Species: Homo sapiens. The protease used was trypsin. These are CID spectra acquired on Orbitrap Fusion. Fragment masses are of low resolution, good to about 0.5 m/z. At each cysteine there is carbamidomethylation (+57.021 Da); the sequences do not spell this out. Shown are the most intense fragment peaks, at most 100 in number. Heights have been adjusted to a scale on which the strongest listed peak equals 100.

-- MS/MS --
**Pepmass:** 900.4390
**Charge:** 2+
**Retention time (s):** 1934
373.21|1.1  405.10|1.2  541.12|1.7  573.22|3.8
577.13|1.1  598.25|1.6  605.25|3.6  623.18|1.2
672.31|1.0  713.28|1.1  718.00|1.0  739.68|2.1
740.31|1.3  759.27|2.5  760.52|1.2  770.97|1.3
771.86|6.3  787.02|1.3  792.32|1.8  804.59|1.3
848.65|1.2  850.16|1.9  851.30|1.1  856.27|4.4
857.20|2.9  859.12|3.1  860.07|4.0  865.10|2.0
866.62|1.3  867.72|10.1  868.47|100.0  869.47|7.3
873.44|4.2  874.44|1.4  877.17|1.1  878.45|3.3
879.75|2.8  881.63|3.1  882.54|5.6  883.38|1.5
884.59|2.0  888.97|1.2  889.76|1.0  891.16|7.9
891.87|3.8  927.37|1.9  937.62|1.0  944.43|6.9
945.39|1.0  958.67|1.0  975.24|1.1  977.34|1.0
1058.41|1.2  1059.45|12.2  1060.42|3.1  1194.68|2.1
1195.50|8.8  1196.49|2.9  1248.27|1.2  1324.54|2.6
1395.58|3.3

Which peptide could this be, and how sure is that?
AWM(ox)AEK(+8)DANSVTSSLR(+10) [0.99]

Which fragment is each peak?
y5: 573.22
y6 +V: 672.31
y7 +S: 759.27
y8 +N: 873.44
y9 +A: 944.43
y10 +D: 1059.45
y11 +K(+8): 1195.50
y12 +E: 1324.54
y13 +A: 1395.58
y14^2 +M(ox): 771.86
b5: 605.25
b7 +K(+8)D: 856.27
b7 M+1: 857.20
y8 M+1: 874.44
y9 M+1: 945.39
y10 M+1: 1060.42
y11 M+1: 1196.49

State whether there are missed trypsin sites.
None present.